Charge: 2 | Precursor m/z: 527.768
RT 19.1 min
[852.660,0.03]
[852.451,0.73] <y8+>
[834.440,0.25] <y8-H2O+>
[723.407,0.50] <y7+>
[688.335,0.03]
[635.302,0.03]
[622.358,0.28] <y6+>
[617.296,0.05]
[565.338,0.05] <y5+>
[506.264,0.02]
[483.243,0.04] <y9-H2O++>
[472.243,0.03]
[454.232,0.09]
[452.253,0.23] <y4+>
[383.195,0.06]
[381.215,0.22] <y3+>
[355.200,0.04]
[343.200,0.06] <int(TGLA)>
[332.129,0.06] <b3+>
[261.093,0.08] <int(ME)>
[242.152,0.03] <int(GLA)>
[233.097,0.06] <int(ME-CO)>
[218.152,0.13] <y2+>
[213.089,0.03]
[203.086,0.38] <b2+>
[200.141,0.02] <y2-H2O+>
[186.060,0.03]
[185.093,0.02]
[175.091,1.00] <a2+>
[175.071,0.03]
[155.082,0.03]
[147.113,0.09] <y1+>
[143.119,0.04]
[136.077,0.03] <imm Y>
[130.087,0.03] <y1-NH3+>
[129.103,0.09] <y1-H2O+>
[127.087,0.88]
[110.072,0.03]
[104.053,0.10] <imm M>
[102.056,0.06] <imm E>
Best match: AMETGLAYAK
Confidence: 99%
Modified residues: none | Molecular formula: C46H75N11O15S | Intensity explained: 76% | Cleavages seen: 8 of 9 | Observed mass: 1053.521 Da

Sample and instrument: Experimental condition: material: cells; genotype: wild type; treatment: electron donor: methanol; dose: 20 mM; medium: sulfate basal medium with cobalt and vitamin B12; time: mid-exponential phase. Proteins were digested with trypsin. Instrument and fragmentation method: Orbitrap Exploris 480, HCD.